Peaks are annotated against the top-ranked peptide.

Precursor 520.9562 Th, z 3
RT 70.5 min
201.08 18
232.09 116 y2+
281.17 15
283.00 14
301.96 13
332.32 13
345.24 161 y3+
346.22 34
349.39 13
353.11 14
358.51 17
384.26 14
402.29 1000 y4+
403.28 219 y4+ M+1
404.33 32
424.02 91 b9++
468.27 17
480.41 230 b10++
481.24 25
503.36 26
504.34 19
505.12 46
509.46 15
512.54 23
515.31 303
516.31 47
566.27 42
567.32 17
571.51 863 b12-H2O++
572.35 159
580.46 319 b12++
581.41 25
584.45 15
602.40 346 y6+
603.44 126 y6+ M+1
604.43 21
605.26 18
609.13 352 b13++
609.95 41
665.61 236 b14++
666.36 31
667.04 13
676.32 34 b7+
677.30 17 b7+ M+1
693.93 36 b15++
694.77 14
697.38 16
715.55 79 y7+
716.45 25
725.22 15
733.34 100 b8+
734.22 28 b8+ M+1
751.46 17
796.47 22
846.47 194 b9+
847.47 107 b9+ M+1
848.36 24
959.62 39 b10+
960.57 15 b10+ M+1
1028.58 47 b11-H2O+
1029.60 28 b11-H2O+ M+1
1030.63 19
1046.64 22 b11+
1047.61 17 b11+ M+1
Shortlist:
1) (pyro)-QAHDVAAGLLSLGLGR - 99%
Molecular formula: C68H113N21O21
Mass error: +3.1 ppm
Share of listed intensity explained: 79%
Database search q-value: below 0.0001
Precursor neutral mass: 1559.847 Da
Residues the ladder does not order: Q1-A7

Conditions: The sample derives from Cutibacterium granulosum DSM 20700. The protease used was trypsin. Acquisition details: instrument Orbitrap Fusion Lumos, fragmentation CID. Fragments were measured at unit resolution, so match them within 0.5 m/z.